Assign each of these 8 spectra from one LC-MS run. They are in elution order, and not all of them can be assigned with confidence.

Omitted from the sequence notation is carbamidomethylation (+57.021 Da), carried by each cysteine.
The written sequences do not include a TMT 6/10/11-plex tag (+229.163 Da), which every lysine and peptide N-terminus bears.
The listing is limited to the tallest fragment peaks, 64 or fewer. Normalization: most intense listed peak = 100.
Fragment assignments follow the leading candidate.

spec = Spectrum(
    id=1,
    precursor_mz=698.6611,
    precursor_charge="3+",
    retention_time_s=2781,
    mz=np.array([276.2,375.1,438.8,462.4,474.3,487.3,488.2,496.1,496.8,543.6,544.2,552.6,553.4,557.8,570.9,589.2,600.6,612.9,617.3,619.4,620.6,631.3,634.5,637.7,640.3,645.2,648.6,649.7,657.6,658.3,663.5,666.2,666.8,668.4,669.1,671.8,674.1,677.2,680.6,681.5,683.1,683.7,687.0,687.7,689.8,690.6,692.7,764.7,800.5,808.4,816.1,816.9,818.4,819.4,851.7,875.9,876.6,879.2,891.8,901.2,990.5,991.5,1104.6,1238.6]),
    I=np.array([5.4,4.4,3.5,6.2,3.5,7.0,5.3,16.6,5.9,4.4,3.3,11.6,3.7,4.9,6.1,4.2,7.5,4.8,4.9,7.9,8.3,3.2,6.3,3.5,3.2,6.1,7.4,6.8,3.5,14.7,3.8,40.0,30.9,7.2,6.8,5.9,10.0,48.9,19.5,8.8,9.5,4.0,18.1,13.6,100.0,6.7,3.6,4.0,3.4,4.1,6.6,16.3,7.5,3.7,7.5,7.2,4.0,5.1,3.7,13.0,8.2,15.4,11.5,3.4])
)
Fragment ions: 276.2 -> y2 +TR, 462.4 -> y4 +SV, 818.4 -> y7 +NNQ, 990.5 -> y9 +N[Deamidated]G, 496.1 -> y9++, 552.6 -> y10++ +L, 674.1 -> y12++ +QD, 617.3 -> b4, 876.6 -> b6 +MQ, 991.5 -> b7 +D, 1104.6 -> b8 +L, 800.5 -> y7-H2O, 687.0 -> b11-H2O++, 901.2 -> b15-H2O++, 474.3 -> a3, 819.4 -> y7 iso1
Peptide: SQGDMQDLN[Deamidated]GNNQSVTR
Match confidence: 35%

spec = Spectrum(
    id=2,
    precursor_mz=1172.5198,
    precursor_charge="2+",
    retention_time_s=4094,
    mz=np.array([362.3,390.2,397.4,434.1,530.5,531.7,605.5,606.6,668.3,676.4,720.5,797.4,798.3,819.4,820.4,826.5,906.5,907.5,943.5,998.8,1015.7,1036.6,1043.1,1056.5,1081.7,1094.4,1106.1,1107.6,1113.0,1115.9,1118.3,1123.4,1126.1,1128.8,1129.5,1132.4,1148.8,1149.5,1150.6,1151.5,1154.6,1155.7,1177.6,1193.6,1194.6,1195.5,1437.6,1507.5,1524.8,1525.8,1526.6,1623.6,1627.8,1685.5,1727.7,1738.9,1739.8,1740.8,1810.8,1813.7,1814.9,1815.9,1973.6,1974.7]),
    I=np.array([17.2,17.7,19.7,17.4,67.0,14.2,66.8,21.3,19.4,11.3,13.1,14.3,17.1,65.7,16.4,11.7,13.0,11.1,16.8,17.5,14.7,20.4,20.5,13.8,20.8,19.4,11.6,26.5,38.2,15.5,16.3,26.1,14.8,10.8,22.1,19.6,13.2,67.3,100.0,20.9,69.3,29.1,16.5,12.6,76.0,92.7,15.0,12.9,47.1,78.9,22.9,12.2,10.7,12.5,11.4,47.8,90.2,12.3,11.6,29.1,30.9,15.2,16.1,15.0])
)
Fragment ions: 605.5 -> y5, 720.5 -> y6 +D, 1107.6 -> y9 +QQM, 1194.6 -> y10 +S, 1437.6 -> y12 +QD, 1524.8 -> y13 +S, 1813.7 -> y16 +SSD, 530.5 -> b4, 819.4 -> b7 +SSD, 906.5 -> b8 +S, 1149.5 -> b10 +QD, 1623.6 -> b14, 1738.9 -> b15 +D, 1177.6 -> y10-NH3, 397.4 -> b3-H2O, 1132.4 -> b10-NH3, 676.4 -> a6, 606.6 -> y5 iso1, 820.4 -> b7 iso1, 1814.9 -> y16 iso1
Peptide: GGADSSDSQDSQQMDAYVPR selected as M+1
Match confidence: 90%
Intensity explained: 39% | Taxon: Homo sapiens | Order not shown by the fragments: G1-D4, S5-D7, Q9-D10, Q12-M14, A16-R20

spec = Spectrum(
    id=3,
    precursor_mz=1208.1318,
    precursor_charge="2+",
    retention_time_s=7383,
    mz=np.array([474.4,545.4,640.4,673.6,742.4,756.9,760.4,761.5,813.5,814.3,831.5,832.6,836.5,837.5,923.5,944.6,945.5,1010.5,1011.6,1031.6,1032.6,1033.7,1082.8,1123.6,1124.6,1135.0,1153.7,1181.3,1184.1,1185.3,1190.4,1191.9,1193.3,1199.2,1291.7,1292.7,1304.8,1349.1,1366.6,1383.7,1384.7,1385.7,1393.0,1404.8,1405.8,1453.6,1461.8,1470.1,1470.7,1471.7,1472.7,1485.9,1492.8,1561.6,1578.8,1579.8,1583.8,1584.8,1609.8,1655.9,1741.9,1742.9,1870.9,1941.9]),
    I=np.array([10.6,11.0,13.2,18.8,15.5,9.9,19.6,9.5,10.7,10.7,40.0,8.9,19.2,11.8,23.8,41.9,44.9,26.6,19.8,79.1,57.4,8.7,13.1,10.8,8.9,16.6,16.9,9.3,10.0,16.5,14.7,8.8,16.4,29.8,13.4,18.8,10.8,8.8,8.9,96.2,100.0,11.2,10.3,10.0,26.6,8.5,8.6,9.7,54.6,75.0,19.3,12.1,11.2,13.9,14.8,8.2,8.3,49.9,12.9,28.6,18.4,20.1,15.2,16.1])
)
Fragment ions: 640.4 -> y5, 836.5 -> y7 +PV, 923.5 -> y8 +S, 1010.5 -> y9 +S, 1123.6 -> y10 +L, 1383.7 -> y12 +PY, 1470.7 -> y13 +S, 1583.8 -> y14 +L, 1741.9 -> y16 +SA, 474.4 -> b2 +ML, 545.4 -> b3 +A, 760.4 -> b5 +QS, 831.5 -> b6 +A, 944.6 -> b7 +L, 1031.6 -> b8 +S, 1291.7 -> b10 +PY, 1404.8 -> b11 +L, 1578.8 -> b13 +SS, 742.4 -> b5-H2O, 813.5 -> b6-H2O, 761.5 -> b5 iso1, 832.6 -> b6 iso1, 837.5 -> y7 iso1, 1011.6 -> y9 iso1, 1032.6 -> b8 iso1, 1124.6 -> y10 iso1, 1384.7 -> y12 iso1, 1579.8 -> b13 iso1, 1742.9 -> y16 iso1
Peptide: MLAQSALSPYLSSPVSSYQR selected as M+1
Match confidence: 99%
Intensity explained: 56% | Taxon: Homo sapiens | Order not shown by the fragments: M1-L2, P9-Y10, P14-V15, S16-R20

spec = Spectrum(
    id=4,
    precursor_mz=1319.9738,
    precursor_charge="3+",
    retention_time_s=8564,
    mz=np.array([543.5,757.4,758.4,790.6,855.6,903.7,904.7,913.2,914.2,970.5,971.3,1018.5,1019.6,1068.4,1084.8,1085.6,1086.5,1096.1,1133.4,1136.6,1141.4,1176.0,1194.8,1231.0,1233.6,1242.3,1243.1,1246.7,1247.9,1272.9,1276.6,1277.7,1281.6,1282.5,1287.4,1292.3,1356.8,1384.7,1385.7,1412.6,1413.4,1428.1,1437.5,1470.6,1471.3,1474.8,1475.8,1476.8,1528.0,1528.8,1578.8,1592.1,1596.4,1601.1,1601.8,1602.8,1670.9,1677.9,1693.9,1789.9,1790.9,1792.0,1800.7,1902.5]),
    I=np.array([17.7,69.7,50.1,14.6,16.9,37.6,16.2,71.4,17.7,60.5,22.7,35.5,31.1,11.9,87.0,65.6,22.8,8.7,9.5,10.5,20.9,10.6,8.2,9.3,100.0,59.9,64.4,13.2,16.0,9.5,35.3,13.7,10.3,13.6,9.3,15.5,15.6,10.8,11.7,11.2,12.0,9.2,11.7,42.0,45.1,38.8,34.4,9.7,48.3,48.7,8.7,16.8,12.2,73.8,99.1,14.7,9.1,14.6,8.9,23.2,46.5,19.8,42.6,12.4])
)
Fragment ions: 903.7 -> y6, 1018.5 -> y7 +D, 1246.7 -> y9 +LD, 1474.8 -> y11 +VE, 1789.9 -> y14 +LSD, 1287.4 -> y21++, 1601.1 -> y27++, 1800.7 -> y30++ +PWD, 757.4 -> b4, 1385.7 -> b10, 1084.8 -> b17++, 1141.4 -> b18++ +L, 1292.3 -> b21++ +SDV, 1356.8 -> b22++ +E, 1413.4 -> b23++ +L, 1470.6 -> b24++ +D, 1528.0 -> b25++ +D, 1276.6 -> b30+++, 1693.9 -> b13-NH3, 1176.0 -> b19-H2O++, 1233.6 -> b29+++ or b20-H2O++, 904.7 -> y6 iso1, 1475.8 -> y11 iso1
Peptide: EPWDGR[Deamidated]DGELPVEDDIDLSDVELDDLGKDEL
Match confidence: 50%

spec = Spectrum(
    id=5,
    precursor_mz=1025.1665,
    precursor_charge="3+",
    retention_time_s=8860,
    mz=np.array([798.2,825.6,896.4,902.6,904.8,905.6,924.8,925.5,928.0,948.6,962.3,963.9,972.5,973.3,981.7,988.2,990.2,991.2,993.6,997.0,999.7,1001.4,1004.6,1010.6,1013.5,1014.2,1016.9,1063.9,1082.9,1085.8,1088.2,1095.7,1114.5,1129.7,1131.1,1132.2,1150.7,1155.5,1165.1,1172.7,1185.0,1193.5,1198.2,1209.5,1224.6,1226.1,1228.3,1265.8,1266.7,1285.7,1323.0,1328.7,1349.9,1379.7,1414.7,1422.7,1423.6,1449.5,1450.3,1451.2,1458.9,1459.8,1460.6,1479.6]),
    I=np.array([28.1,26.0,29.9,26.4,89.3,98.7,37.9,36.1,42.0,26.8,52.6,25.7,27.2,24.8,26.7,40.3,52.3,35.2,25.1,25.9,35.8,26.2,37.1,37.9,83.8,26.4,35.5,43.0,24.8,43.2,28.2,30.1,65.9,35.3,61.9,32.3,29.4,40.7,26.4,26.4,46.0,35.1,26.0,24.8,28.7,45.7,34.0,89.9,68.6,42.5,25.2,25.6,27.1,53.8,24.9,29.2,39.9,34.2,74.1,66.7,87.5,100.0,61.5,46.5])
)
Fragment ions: 948.6 -> y6, 1095.7 -> y7 +F, 1224.6 -> y8 +E, 1085.8 -> y16++, 1172.7 -> y18++ +SS, 1323.0 -> y20++ +NW, 1150.7 -> b8, 925.5 -> b14++, 990.2 -> b15++ +E, 1063.9 -> b16++ +F, 1114.5 -> b17++ +T, 1285.7 -> b20++ +TQN, 1349.9 -> b21++ +Q, 1265.8 -> b9 or y19++
Peptide: SLNWSSFVDNTFAEEFTTQNQK + a sodium ion in place of a proton (+21.982 Da) (site open)
Match confidence: 40%

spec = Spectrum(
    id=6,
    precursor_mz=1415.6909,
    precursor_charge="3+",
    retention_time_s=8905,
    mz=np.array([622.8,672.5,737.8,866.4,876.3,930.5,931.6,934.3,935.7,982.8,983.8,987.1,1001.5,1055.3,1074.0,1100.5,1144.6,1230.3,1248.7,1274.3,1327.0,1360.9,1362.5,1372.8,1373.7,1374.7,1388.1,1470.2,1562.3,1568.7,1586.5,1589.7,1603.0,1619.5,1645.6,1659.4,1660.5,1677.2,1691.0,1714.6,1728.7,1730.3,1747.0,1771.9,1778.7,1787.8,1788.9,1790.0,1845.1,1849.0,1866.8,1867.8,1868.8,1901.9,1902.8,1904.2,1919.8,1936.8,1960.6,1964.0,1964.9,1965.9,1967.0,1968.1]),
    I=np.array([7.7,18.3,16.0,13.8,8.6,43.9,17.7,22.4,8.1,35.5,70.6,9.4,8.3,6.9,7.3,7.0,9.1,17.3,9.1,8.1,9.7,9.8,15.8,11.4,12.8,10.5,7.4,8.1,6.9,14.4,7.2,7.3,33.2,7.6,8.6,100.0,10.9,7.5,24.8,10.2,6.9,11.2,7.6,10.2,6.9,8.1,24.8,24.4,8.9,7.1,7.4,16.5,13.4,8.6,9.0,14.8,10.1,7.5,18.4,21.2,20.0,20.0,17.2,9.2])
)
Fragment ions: 866.4 -> y5, 1372.8 -> y9, 1866.8 -> y13, 1964.0 -> y14 +P, 982.8 -> y14++, 1901.9 -> y29++, 672.5 -> b4, 930.5 -> b6 +EE, 1849.0 -> y13-H2O, 1787.8 -> b13 or b28++, 931.6 -> b6 iso1, 1964.9 -> y14 iso1
Peptide: VLMVEEPSMNLEWLYGCPPPYHTFEEPVYMK selected as M+1
Match confidence: 55%
Runners-up: VLMVEEPSMN[Deamidated]LEWLYGCPPPYHTFEEPVYMK (prob. 20%)

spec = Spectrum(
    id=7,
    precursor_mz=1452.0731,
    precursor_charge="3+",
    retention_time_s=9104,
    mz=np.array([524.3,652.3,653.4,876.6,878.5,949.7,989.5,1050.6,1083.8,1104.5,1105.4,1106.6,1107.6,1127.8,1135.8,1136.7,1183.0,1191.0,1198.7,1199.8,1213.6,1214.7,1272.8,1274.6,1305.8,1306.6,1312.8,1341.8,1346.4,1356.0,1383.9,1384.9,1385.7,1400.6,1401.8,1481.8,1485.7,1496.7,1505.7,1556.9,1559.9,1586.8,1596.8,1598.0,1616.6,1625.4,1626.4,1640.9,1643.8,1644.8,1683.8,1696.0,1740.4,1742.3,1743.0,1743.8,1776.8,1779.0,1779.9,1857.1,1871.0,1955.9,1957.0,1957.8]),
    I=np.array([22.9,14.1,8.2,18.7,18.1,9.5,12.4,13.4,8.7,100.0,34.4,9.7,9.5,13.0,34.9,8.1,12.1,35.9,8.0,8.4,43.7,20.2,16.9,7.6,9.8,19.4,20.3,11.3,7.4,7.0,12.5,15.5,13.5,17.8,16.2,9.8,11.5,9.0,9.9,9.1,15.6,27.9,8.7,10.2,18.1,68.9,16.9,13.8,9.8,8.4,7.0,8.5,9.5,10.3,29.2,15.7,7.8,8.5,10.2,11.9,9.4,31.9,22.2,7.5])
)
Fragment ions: 524.3 -> y4, 652.3 -> y5 +Q, 878.5 -> y7 +LL, 949.7 -> y8 +A, 1050.6 -> y9 +T, 1213.6 -> y10 +Y, 1312.8 -> y11 +V, 1383.9 -> y12 +A, 1496.7 -> y13 +L, 1779.0 -> y16 +PAN, 1135.8 -> y21++, 1199.8 -> y22++ +Q, 1306.6 -> y24++ +NV, 1356.0 -> y25++ +V, 1625.4 -> y30++, 1198.7 -> y33+++ +DLD, 876.6 -> b6, 989.5 -> b7 +L, 1104.5 -> b8 +D, 1272.8 -> b10 +PA, 1400.6 -> b11 +Q, 1586.8 -> b12 +W, 1643.8 -> b13 +G, 1743.0 -> b14 +V, 1857.1 -> b15 +N, 1955.9 -> b16 +V, 1485.7 -> b26++, 1105.4 -> b8 iso1, 1214.7 -> y10 iso1, 1644.8 -> b13 iso1, 1743.8 -> b14 iso1, 1779.9 -> y16 iso1, 1957.0 -> b16 iso1
Peptide: ALEAFDLDPAQWGVNVQPYSGSPANLAVYTALLQPHDR selected as M+1
Match confidence: 70%
Runners-up: ALEAFDLDPAQWGVN[Deamidated]VQPYSGSPANLAVYTALLQPHDR (prob. 5%); ALEAFDLDPAQWGVNVQPYSGSPAN[Deamidated]LAVYTALLQPHDR (prob. 5%)
Taxon: Homo sapiens

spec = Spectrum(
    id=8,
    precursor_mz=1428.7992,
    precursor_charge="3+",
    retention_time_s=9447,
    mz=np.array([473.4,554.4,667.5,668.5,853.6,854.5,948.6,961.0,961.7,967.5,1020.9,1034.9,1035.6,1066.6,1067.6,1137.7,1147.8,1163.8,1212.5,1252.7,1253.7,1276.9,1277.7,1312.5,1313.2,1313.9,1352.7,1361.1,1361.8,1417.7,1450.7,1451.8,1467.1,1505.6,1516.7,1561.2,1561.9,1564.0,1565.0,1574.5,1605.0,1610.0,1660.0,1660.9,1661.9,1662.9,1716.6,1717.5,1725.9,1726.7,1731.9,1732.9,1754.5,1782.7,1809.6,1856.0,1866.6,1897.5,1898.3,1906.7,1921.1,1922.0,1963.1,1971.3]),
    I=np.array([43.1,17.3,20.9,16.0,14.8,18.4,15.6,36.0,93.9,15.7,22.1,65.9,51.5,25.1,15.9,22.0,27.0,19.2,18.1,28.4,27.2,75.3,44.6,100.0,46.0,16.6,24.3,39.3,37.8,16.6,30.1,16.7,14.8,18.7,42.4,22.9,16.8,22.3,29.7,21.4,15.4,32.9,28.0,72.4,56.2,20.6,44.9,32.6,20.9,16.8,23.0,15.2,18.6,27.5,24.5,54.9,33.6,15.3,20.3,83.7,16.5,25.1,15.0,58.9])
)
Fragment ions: 473.4 -> y2 +PK, 948.6 -> y6, 1565.0 -> y12, 1417.7 -> y21++, 1467.1 -> y22++ +V, 1516.7 -> y23++ +V, 1574.5 -> y24++ +D, 1610.0 -> y25++ +A, 1716.6 -> y27++ +NV, 1809.6 -> y28++ +W, 1971.3 -> y31++ +PIL, 554.4 -> b3 +NPI, 667.5 -> b4 +L, 853.6 -> b5 +W, 967.5 -> b6 +N, 1066.6 -> b7 +V, 1137.7 -> b8 +A, 1252.7 -> b9 +D, 1450.7 -> b11 +VV, 1564.0 -> b12 +I, 1921.1 -> b13 +K, 961.0 -> b13++, 1034.9 -> b14++ +F, 1147.8 -> b16++ +PE, 1212.5 -> b17++ +E, 1276.9 -> b18++ +E, 1312.5 -> b19++ +A, 1561.2 -> b24++, 1725.9 -> b27++ +SQ[Deamidated]N, 1782.7 -> b28++ +L, 1856.0 -> b29++ +F, 1906.7 -> b30++ +T, 1897.5 -> b30-H2O++, 1361.1 -> y20++ or b20++, 1067.6 -> b7 iso1, 1253.7 -> b9 iso1, 1451.8 -> b11 iso1
Peptide: NPILWNVADVVIKFPEEEAPSTVLSQ[Deamidated]NLFTPK
Match confidence: 35%
Runners-up: NPILWNVADVVIKFPEEEAPSTVLSQN[Deamidated]LFTPK (prob. 10%)

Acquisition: organism=Homo sapiens. Digestion protease: trypsin. Instrument: Orbitrap Fusion Lumos; fragmentation: CID. Fragment tolerance: 0.5 m/z.